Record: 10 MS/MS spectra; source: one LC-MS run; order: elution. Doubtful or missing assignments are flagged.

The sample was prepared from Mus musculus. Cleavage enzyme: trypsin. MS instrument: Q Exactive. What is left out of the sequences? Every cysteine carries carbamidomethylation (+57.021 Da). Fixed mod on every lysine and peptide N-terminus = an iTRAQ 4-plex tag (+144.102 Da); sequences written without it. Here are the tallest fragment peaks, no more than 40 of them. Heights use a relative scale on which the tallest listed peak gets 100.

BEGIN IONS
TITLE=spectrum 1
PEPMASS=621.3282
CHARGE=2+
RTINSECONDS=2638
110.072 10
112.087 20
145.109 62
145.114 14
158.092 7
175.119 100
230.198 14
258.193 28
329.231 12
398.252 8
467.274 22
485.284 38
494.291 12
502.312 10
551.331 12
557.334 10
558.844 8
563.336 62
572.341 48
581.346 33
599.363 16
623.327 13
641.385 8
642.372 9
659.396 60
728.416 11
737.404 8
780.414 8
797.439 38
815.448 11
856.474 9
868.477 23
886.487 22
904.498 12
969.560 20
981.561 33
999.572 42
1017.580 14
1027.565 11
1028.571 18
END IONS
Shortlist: {"LASS(ph)PKDR": 0.95}
Theoretical neutral mass: 1240.6420 Da
Bond coverage: 4 of 7
Taxon: Mus musculus
Neutral mass: 1240.642 Da
Matched peaks:
- immonium R-NH3, 112.087
- whole tag, 145.109
- y1-NH3, 158.092
- y1, 175.119
- a1, 230.198
- b1, 258.193
- b2, 329.231
- b3-H2O, 398.252
- b4-H3PO4, 485.284
- parent-H3PO4++, 572.341
- y4-H2O, 641.385
- y4-NH3, 642.372
- y4, 659.396
- y5-H3PO4, 728.416
- y6-H3PO4, 815.448
- y7-H3PO4, 886.487
- b7-H3PO4, 969.560

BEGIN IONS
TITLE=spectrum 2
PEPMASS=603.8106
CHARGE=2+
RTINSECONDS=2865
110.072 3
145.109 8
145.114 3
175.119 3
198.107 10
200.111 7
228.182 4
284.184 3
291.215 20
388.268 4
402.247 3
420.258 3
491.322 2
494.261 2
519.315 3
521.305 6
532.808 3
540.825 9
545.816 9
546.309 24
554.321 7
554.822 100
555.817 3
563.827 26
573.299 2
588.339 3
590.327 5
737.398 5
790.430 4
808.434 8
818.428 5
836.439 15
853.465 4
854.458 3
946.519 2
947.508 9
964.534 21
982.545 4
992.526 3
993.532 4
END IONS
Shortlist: {"RAFS(ph)TEK": 0.98}
Theoretical neutral mass: 1205.6049 Da
Bond coverage: 4 of 6
Taxon: Mus musculus
Neutral mass: 1205.607 Da
Matched peaks:
- whole tag, 145.109
- y1, 291.215
- y2-H2O, 402.247
- y2, 420.258
- a3, 491.322
- b3, 519.315
- y3, 521.305
- parent-H3PO4++, 554.822
- b4-H3PO4, 588.339
- y4-H3PO4, 590.327
- y5-H3PO4, 737.398
- y6-H3PO4, 808.434
- b6-H3PO4, 818.428

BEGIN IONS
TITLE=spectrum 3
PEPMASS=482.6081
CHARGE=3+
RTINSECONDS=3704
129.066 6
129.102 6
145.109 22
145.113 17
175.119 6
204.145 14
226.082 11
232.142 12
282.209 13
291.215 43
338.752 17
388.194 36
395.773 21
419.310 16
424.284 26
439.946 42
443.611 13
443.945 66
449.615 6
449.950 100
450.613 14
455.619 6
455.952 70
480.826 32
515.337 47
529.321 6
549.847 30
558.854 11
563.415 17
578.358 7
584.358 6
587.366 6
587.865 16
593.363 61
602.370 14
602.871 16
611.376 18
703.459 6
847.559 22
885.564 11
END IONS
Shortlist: {"SSS(ph)LGNLKK": 0.65, "SS(ph)SLGNLKK": 0.30}
Taxon: Mus musculus
Neutral mass: 1444.802 Da
Matched peaks (first sequence):
- whole tag, 145.109
- a1, 204.145
- b1, 232.142
- y2++, 282.209
- y1, 291.215
- y3++, 338.752
- b3-H3PO4, 388.194
- y4++, 395.773
- y5++, 424.284
- parent-H3PO4+++, 449.950
- y6++, 480.826
- y7-H3PO4++, 515.337
- b8-H3PO4++, 529.321
- y8-H3PO4++, 558.854
- y2, 563.415
- y5, 847.559

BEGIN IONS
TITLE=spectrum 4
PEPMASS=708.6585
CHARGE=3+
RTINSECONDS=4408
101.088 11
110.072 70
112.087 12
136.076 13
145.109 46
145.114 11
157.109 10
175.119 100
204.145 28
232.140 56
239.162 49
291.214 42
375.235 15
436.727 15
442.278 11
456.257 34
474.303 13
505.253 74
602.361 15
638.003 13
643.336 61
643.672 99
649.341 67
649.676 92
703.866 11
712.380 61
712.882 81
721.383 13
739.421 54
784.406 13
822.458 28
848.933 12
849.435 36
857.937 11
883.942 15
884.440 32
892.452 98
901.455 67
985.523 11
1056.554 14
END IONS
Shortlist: {"SFGS(ph)PNRAYT(ph)HQVVTR": 0.90, "S(ph)FGSPNRAYT(ph)HQVVTR": 0.10}
Theoretical neutral mass: 2122.9473 Da
Bond coverage: 6 of 15
Taxon: Mus musculus
Neutral mass: 2122.954 Da
Matched peaks (first sequence):
- immonium H, 110.072
- immonium R-NH3, 112.087
- immonium Y, 136.076
- whole tag, 145.109
- y1-H2O, 157.109
- y1, 175.119
- a1, 204.145
- b1, 232.140
- y3, 375.235
- b7-H3PO4++, 436.727
- y4, 474.303
- b4-H3PO4, 505.253
- y5, 602.361
- y12-H3PO4++, 712.380
- y12-H3PO4++ 13C, 712.882
- y6, 739.421
- y7-H3PO4, 822.458
- y8-H3PO4, 985.523
- y9-H3PO4, 1056.554

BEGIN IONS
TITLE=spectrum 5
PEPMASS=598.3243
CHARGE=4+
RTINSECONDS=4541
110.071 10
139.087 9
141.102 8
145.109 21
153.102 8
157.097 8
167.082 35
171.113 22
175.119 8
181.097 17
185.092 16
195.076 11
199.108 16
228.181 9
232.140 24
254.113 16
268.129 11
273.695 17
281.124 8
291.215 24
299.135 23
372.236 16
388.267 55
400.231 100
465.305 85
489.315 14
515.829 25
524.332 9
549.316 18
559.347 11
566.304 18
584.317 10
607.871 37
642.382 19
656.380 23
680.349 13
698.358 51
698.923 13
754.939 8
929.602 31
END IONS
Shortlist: {"SPAPSNPTLS(ph)PSTPAKTPK": 0.99}
Theoretical neutral mass: 2389.2620 Da
Bond coverage: 11 of 18
Taxon: Mus musculus
Neutral mass: 2389.268 Da
Matched peaks:
- whole tag, 145.109
- int(PS-CO), 157.097
- int(PS-H2O), 167.082
- int(PT-CO), 171.113
- int(PT-H2O), 181.097
- int(PS), 185.092
- int(PT), 199.108
- b1, 232.140
- int(PSN-H2O), 281.124
- y1, 291.215
- int(PSN), 299.135
- a3, 372.236
- y2, 388.267
- b3, 400.231
- y6++, 465.305
- y3, 489.315
- y7++, 515.829
- y8++, 559.347
- b5-H2O, 566.304
- b5, 584.317
- y9++, 607.871
- y10-H3PO4++, 642.382
- b6-H2O, 680.349
- b6, 698.358
- y11-H3PO4++, 698.923
- y6, 929.602

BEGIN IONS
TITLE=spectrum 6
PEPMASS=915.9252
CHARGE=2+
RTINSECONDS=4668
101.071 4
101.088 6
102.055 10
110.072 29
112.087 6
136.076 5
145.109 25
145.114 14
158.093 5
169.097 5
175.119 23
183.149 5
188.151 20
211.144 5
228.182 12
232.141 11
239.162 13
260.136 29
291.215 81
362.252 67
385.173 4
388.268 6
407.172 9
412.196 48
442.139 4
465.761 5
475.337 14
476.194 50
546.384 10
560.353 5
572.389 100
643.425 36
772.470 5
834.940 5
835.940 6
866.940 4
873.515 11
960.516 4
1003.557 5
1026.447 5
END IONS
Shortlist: {"DM(ox)S(ph)PSAETEAPLAK": 0.95}
Theoretical neutral mass: 1829.8362 Da
Bond coverage: 9 of 13
Taxon: Mus musculus
Neutral mass: 1829.836 Da
Matched peaks:
- immonium E, 102.055
- whole tag, 145.109
- int(AP), 169.097
- int(PL-CO), 183.149
- int(PL), 211.144
- a1, 232.141
- b1, 260.136
- y1, 291.215
- y2, 362.252
- int(PSAE), 385.173
- b2, 407.172
- y3, 475.337
- b3-H3PO4, 476.194
- y4, 572.389
- y5, 643.425
- y6, 772.470
- parent-H3PO4++, 866.940
- y7, 873.515

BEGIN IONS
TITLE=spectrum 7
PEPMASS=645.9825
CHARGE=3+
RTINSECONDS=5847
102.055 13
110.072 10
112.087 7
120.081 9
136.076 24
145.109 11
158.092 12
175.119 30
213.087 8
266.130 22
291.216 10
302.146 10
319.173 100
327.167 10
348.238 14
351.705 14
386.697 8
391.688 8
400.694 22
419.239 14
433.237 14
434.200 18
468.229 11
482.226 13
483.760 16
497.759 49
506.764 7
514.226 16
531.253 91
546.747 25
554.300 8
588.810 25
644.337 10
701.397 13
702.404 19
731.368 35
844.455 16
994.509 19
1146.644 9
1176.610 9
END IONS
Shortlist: {"S(ph)KSEYELSIPDSGR": 0.65, "SKS(ph)EYELSIPDSGR": 0.30}
Taxon: Mus musculus
Neutral mass: 1934.926 Da
Matched peaks (first sequence):
- immonium E, 102.055
- immonium R-NH3, 112.087
- immonium Y, 136.076
- whole tag, 145.109
- y1-NH3, 158.092
- y1, 175.119
- int(PD), 213.087
- y5++, 266.130
- y3-NH3, 302.146
- y3, 319.173
- b3-H2O++, 327.167
- b4-H3PO4++, 351.705
- b4-H2O++, 391.688
- b4++, 400.694
- b5-H3PO4++, 433.237
- y4, 434.200
- b5++, 482.226
- b6-H3PO4++, 497.759
- y5-NH3, 514.226
- y5, 531.253
- b6++, 546.747
- b7-H3PO4++, 554.300
- y6, 644.337
- b4-H3PO4, 702.404
- y7, 731.368
- y8, 844.455
- b6-H3PO4, 994.509

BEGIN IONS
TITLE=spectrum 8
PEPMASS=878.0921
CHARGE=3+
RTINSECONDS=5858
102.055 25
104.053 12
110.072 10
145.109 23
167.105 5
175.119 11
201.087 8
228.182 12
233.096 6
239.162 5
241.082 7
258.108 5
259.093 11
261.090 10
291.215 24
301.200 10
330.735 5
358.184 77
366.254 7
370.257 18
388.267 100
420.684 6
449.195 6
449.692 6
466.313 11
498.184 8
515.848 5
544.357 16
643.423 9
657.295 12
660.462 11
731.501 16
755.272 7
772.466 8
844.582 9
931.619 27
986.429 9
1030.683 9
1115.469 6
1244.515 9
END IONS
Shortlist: {"SGS(ph)PSDNSGAEEMEVSLAKPK": 0.95}
Theoretical neutral mass: 2631.2464 Da
Bond coverage: 8 of 20
Taxon: Mus musculus
Neutral mass: 2631.254 Da
Matched peaks:
- immonium E, 102.055
- immonium M, 104.053
- whole tag, 145.109
- int(AE), 201.087
- int(EM-CO), 233.096
- int(EE-H2O), 241.082
- int(GAE), 258.108
- int(EE), 259.093
- int(EM), 261.090
- y1, 291.215
- y3++, 330.735
- b3-H3PO4, 358.184
- y4++, 366.254
- y2-H2O, 370.257
- y2, 388.267
- y6++, 466.313
- y7++, 515.848
- int(SLAK), 544.357
- b6-H3PO4, 657.295
- y3, 660.462
- y4, 731.501
- b6, 755.272
- y5, 844.582
- y6, 931.619
- b10-H3PO4, 986.429
- y7, 1030.683
- b11-H3PO4, 1115.469
- b12-H3PO4, 1244.515

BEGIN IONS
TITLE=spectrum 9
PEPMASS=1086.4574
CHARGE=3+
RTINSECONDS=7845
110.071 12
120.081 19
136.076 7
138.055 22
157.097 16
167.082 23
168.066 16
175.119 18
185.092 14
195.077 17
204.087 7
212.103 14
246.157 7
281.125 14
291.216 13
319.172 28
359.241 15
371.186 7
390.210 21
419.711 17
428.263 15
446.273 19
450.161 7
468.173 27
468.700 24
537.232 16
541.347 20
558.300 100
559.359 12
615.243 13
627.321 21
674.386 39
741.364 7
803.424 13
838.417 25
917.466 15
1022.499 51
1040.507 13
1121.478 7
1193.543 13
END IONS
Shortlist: {"TISIDENM(ox)EPS(ph)PTGDFYPSPNS(ph)PAAGSR": 0.75, "TISIDENM(ox)EPSPTGDFY(ph)PSPNS(ph)PAAGSR": 0.10, "TISIDENM(ox)EPSPT(ph)GDFYPSPNS(ph)PAAGSR": 0.10}
Neutral mass: 3256.350 Da
Matched peaks (first sequence):
- immonium F, 120.081
- immonium Y, 136.076
- int(PS-CO), 157.097
- int(PS-H2O), 167.082
- y1, 175.119
- int(PS), 185.092
- int(PN), 212.103
- b1, 246.157
- y3, 319.172
- b2, 359.241
- y8-H3PO4++, 371.186
- y4, 390.210
- y9-H3PO4++, 419.711
- b3-H2O, 428.263
- b3, 446.273
- y9++, 468.700
- b4-H2O, 541.347
- y6, 558.300
- b4, 559.359
- y7-H3PO4, 627.321
- b5, 674.386
- y8-H3PO4, 741.364
- b6, 803.424
- y9-H3PO4, 838.417
- b7, 917.466
- y11-H3PO4, 1022.499
- b9, 1193.543

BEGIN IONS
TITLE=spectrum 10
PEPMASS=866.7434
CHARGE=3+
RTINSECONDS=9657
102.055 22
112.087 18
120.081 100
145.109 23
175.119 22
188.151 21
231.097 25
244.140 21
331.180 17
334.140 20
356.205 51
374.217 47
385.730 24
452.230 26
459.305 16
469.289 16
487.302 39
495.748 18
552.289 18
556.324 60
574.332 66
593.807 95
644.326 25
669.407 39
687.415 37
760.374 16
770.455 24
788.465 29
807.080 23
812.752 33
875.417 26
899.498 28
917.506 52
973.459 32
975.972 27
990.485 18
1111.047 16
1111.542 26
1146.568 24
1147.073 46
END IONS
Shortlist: {"AGTLSITEFADM(ox)LSGNAGGFRS(ph)R": 0.98}
Theoretical neutral mass: 2597.2067 Da
Bond coverage: 7 of 22
Taxon: Mus musculus
Neutral mass: 2597.208 Da
Matched peaks:
- immonium E, 102.055
- immonium R-NH3, 112.087
- immonium F, 120.081
- whole tag, 145.109
- y1, 175.119
- a1, 188.151
- int(TE), 231.097
- y2-H3PO4, 244.140
- y6-H3PO4++, 331.180
- int(FAD), 334.140
- b3-H2O, 356.205
- b3, 374.217
- y9-H3PO4++, 452.230
- a4, 459.305
- b4-H2O, 469.289
- b4, 487.302
- y10-H3PO4++, 495.748
- y11-H3PO4++, 552.289
- b5-H2O, 556.324
- b5, 574.332
- b6-H2O, 669.407
- b6, 687.415
- b7-H2O, 770.455
- b7, 788.465
- b8-H2O, 899.498
- b8, 917.506
- y10-H3PO4, 990.485